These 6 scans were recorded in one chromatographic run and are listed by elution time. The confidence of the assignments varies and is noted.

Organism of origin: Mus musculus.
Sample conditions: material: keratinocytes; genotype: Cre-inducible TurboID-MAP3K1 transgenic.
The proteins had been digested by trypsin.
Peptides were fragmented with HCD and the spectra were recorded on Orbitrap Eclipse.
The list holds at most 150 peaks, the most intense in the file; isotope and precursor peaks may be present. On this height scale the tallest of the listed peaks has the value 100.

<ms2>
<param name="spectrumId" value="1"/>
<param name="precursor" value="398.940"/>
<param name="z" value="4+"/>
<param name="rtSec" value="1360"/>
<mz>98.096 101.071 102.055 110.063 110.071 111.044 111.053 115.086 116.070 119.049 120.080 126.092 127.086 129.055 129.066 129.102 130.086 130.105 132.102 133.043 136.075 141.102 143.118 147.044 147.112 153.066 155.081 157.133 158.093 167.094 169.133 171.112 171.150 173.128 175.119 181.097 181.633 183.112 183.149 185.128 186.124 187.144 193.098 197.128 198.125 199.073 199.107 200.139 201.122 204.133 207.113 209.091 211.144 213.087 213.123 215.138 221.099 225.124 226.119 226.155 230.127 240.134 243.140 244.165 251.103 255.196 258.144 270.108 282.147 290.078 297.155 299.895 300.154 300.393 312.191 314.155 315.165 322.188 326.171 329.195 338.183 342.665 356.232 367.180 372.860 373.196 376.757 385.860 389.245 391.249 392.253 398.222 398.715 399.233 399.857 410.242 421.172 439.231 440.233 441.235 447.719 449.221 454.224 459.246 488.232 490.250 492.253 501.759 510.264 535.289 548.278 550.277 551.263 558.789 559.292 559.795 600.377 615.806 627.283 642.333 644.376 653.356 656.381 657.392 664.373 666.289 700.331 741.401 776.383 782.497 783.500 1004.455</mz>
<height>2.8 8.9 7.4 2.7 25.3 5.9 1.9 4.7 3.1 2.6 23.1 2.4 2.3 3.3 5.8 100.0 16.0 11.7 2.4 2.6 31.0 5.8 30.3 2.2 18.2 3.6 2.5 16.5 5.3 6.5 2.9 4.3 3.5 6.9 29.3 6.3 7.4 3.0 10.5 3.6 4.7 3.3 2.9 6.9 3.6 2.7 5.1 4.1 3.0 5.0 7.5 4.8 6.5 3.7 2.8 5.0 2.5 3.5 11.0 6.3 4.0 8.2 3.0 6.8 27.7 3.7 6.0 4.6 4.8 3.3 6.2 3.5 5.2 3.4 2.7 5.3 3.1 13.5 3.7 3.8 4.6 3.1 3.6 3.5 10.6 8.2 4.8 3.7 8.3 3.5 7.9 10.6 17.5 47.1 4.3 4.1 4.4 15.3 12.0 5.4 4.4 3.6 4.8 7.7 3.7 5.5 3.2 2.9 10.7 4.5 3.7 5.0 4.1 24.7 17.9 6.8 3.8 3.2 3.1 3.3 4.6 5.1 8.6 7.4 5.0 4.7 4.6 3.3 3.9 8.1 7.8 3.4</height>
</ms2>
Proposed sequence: M[Oxidation]NTNPSRGPYHFR
Confidence: 0.85
Runners-up: anything else [0.15]
Mods: oxidation on M1 | Share of listed intensity explained: 23% | Cleavages seen: 7 of 12 | Residues the ladder does not order: M1-T3, S6-R7, G8-Y10
Assignments: 136.075 imm(Y); 175.119 y1; 110.071 imm(H); 558.789 y9(2+); 120.080 imm(F); 559.292 y9(2+) M+1; 322.188 y2; 510.264 y8(2+); 372.860 y9(3+); 373.196 y9(3+) M+1; 459.246 y3; 559.795 y9(2+) M+2; 441.235 y3-18; 158.093 y1-17; 550.277 y9-17(2+); 230.127 y3(2+); 776.383 y6; 615.806 y10(2+); 627.283 b11-18(2+)

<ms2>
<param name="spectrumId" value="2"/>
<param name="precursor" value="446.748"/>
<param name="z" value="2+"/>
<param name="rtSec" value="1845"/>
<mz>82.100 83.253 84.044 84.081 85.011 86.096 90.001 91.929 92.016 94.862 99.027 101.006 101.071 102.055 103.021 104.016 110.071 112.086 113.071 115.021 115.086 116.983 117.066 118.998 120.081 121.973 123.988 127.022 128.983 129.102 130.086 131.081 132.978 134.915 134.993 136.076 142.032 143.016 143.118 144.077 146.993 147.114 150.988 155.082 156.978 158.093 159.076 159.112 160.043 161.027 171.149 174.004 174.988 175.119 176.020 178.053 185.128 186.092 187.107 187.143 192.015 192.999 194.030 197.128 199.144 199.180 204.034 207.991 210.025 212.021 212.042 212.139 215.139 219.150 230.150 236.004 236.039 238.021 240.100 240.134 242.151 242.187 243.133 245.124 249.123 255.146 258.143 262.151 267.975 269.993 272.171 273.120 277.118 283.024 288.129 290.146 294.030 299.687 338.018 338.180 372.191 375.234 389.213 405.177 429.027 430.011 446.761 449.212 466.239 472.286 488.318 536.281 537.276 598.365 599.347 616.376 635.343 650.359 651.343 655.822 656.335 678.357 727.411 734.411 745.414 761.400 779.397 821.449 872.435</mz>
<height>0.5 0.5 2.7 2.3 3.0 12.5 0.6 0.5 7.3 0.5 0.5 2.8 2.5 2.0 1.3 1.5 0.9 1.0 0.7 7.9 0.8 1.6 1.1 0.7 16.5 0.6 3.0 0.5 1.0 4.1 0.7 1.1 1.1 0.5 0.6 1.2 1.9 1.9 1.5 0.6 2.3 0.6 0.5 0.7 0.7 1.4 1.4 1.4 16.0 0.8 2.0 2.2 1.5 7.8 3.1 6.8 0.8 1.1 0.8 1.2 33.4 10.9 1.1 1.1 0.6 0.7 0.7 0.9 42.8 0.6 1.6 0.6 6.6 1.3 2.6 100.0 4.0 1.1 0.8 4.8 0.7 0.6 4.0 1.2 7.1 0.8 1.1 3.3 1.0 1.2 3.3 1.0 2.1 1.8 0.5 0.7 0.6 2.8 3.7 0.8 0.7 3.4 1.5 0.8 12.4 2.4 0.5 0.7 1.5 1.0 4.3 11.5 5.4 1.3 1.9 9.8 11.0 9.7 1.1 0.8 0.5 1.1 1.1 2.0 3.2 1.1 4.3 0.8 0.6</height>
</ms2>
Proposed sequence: FEQLISR
Confidence: 0.90
Runners-up: nothing close
Mods: none | Share of listed intensity explained: 18% | Cleavages seen: 6 of 6 | Residues the ladder does not order: none
Assignments: 120.081 imm(F); 86.096 imm(L/I); 616.376 y5; 175.119 y1; 249.123 a2; 488.318 y4; 375.234 y3; 262.151 y2; 745.414 y6; 299.687 y5-18(2+); 84.044 imm(E-18); 101.071 imm(Q); 277.118 b2; 102.055 imm(E); 599.347 y5-17; 158.093 y1-17; 598.365 y5-18; 245.124 y2-17; 727.411 y6-18; 112.086 imm(R-17); 405.177 b3

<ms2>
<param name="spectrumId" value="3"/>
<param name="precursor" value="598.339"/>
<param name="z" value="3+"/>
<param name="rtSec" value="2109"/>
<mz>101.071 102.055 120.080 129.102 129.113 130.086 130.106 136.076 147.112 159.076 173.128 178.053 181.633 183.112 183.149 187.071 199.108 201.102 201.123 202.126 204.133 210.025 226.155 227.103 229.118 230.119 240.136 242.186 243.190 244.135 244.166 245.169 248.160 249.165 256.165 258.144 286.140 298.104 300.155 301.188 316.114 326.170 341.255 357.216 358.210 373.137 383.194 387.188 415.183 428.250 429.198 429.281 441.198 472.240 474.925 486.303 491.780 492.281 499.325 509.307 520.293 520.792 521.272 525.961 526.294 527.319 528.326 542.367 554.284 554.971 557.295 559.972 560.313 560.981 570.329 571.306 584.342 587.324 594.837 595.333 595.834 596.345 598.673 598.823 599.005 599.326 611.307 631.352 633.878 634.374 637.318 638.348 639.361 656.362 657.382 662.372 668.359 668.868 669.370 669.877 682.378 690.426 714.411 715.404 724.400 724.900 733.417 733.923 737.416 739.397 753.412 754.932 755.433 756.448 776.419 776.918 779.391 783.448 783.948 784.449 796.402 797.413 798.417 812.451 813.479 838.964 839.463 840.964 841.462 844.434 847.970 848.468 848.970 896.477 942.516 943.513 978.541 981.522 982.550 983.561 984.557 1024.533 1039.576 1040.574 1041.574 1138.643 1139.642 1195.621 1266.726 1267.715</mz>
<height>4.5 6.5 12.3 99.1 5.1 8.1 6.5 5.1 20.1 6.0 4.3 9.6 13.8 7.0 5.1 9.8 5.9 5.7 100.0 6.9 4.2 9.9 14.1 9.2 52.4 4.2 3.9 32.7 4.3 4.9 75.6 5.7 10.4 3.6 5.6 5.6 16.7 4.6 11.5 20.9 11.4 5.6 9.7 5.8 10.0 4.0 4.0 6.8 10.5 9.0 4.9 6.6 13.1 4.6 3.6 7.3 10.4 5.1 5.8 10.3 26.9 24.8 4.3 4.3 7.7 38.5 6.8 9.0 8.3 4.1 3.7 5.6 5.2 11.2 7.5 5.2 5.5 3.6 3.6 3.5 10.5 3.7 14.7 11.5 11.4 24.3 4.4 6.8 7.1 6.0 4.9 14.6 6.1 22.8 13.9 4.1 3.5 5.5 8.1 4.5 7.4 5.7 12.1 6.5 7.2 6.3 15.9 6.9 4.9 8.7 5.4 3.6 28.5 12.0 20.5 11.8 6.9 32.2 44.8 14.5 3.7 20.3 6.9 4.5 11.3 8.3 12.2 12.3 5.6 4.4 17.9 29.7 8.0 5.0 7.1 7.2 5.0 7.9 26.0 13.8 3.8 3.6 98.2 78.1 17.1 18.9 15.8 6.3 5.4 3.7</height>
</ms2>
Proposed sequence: no peptide assigned

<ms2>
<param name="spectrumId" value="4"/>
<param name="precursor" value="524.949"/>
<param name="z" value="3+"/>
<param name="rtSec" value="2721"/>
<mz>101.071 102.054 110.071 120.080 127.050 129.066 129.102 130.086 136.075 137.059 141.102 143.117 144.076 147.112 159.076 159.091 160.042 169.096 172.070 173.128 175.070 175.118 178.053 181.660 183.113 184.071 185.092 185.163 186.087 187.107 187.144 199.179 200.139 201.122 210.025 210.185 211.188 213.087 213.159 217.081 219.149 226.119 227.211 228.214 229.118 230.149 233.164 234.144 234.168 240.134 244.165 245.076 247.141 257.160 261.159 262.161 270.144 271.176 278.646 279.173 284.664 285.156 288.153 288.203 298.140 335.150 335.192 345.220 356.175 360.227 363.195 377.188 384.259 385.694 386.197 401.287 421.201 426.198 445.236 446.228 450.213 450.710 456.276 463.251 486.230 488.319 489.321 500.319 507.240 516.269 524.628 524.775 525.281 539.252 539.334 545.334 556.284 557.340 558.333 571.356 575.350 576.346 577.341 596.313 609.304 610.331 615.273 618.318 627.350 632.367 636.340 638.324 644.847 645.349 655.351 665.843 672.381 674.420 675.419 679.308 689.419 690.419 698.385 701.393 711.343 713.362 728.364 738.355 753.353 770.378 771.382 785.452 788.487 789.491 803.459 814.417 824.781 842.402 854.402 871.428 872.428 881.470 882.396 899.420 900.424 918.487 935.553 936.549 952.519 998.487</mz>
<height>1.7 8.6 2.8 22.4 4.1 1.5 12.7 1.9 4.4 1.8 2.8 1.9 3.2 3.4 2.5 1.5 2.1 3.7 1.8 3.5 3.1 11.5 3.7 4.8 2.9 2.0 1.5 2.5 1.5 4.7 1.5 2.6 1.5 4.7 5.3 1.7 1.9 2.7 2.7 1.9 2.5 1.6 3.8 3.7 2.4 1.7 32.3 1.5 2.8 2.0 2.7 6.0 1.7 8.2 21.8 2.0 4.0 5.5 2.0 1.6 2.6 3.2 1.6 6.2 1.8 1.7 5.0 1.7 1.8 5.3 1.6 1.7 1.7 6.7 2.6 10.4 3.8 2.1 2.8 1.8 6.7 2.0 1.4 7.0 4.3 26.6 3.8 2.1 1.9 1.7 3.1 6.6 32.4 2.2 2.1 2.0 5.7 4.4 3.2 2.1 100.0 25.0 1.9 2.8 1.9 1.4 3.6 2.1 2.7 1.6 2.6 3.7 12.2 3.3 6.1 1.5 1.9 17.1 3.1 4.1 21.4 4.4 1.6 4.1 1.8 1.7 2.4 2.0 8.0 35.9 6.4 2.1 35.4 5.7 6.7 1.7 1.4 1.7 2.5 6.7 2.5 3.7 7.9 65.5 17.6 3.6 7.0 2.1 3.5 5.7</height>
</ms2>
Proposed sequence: unassigned

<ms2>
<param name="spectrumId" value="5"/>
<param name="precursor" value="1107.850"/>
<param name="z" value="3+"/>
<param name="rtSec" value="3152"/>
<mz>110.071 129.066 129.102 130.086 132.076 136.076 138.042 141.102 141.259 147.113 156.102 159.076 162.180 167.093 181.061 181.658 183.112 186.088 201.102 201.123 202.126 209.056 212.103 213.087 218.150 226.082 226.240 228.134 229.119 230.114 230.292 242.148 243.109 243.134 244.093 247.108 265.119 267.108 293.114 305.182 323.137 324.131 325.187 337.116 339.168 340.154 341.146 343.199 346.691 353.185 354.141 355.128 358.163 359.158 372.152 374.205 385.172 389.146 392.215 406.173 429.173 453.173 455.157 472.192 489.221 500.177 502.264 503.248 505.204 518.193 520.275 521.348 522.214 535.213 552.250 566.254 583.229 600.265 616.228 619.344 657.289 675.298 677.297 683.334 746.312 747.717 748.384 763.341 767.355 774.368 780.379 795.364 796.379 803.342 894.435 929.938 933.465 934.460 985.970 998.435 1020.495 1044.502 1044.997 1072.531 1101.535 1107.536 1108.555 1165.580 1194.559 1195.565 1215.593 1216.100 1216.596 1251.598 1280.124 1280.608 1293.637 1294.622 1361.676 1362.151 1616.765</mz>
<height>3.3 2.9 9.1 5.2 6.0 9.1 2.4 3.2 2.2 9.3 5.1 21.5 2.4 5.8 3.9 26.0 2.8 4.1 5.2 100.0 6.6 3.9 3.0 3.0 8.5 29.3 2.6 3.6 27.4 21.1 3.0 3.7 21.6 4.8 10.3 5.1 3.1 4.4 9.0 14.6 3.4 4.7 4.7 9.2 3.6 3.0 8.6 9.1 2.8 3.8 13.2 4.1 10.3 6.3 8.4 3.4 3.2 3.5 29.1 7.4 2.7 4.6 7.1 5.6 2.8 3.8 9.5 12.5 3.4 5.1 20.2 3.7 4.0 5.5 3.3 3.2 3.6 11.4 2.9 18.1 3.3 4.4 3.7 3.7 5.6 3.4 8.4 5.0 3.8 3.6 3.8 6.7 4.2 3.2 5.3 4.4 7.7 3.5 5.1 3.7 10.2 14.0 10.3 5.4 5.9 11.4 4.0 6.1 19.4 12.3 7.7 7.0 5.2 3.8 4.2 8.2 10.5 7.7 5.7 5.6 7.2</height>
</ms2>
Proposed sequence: none found

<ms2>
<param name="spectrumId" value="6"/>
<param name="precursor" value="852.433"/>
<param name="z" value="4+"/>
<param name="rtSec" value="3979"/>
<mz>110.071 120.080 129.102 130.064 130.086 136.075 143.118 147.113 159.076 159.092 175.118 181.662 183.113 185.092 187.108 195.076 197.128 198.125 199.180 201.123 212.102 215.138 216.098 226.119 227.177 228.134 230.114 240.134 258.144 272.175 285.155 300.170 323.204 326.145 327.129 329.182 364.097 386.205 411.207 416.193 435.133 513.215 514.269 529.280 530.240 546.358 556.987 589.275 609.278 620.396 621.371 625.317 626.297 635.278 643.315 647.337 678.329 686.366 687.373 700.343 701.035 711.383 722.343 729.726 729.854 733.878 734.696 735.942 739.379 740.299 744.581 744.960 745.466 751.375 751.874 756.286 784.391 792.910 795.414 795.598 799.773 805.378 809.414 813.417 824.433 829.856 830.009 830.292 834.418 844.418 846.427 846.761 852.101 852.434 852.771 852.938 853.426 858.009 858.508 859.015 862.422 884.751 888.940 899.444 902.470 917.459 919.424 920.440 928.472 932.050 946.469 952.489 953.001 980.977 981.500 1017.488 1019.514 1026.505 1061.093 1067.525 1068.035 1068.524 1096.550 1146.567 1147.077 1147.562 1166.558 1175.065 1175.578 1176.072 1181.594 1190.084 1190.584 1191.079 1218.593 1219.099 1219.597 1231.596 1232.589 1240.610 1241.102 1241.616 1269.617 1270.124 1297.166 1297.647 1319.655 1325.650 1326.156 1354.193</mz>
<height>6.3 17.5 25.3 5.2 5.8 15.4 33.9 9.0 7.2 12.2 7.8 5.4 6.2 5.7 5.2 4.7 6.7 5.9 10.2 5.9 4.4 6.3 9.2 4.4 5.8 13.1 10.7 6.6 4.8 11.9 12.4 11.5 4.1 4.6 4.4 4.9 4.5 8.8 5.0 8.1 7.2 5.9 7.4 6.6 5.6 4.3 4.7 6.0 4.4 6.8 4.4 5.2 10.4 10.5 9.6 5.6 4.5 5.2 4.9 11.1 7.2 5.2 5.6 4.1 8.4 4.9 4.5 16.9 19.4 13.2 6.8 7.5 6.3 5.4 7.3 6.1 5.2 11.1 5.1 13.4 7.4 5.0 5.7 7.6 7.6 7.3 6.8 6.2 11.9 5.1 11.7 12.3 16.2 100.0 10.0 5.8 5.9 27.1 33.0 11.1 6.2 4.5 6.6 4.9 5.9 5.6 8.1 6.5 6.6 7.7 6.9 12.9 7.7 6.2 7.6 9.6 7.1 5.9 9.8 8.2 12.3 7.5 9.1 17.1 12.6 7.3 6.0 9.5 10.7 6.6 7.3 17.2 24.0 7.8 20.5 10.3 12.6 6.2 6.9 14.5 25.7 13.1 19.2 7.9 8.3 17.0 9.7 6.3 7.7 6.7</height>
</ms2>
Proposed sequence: not identified